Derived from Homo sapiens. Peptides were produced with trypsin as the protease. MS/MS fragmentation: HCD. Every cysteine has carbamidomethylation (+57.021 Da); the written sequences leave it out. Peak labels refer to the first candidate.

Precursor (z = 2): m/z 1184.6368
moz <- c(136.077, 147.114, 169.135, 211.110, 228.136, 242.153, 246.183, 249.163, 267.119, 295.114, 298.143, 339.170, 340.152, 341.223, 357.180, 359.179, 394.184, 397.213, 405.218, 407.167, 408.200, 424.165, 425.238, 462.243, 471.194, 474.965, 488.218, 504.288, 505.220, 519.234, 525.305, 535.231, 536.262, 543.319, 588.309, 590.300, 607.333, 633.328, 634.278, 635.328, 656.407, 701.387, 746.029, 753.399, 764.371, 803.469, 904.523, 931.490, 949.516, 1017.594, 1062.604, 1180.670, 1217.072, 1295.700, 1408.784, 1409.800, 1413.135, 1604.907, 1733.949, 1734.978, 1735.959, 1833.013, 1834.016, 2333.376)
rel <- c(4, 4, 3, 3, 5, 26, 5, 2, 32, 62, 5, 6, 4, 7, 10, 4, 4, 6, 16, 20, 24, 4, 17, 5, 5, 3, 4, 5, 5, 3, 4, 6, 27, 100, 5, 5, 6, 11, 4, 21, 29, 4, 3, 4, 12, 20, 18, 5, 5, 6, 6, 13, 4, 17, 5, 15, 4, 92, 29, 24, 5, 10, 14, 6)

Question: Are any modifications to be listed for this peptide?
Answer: The answer is no.

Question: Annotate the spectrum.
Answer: y1 (147.114); y2 (246.183); y5 (543.319); y6 (656.407); y7 (803.469); y8 (904.523); y10 (1180.670); y11 (1295.700); y12 (1408.784); y14 (1604.907); y15 (1733.949); y16 (1833.013); b2 (295.114); b3 (408.200); b4 (536.262); b5 (635.328); b6 (764.371); y5-H2O (525.305); b4-NH3 (519.234); a2 (267.119); a5 (607.333); int. QV (228.136); int. IQ (242.153); int. PAE (298.143); int. QVE-H2O (339.170); int. IQV (341.223); int. QVE (357.180); int. PAEV (397.213); int. YIQ (405.218); int. YIQV (504.288); int. PVLDY (588.309); Y immonium (136.077); y16 M+1 (1834.016)

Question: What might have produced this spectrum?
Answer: MYIQVEPVLDYLTFLPAEVK
Assignment confidence: high, 99%

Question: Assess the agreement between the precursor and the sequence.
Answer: That is an error of +6.5 ppm, since the calculated m/z is 1184.6291.

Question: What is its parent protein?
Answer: Interferon-induced helicase C domain-containing protein 1 (IFIH1, Q9BYX4), residues 24 to 43.